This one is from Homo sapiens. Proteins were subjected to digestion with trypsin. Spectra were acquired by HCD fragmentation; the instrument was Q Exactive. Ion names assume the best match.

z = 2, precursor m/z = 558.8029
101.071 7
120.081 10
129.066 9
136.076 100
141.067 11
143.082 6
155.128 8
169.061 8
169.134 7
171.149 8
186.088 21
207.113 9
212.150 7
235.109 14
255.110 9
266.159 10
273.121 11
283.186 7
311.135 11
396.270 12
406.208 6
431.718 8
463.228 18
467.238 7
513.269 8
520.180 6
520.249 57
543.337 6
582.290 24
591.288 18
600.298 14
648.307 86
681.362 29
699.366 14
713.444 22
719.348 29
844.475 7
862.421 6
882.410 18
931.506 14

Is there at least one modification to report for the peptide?
Reportable modification: yes; a heavy SILAC label on K10.

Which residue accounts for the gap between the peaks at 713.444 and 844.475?
Gap of 131.031 observed, consistent with residue mass 131.040 for methionine (M).

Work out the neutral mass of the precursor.
The calculation (m/z − 1.00728) × 2 returns 1115.591 Da.

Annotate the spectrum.
101.07: immonium Q, 120.08: immonium F, 155.13: y1, 169.06: b2-NH3, 186.09: b2, 255.11: b3-H2O, 266.16: y2-NH3, 273.12: b3, 283.19: y2, 396.27: y3, 543.34: y4, 713.44: y6, 844.48: y7, 931.51: y8

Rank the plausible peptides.
  ANSMGLFLQK[Label:13C(6)15N(2)] | 0.99

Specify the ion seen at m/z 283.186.
The peak at m/z 283.186 belongs to y2, i.e. the last 2 residues (QK), charge 1+.

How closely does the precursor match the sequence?
The calculated m/z is 558.8017, so the error is +2.1 ppm.

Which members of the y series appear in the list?
y1, y2, y3, y4, y6, y7 and y8.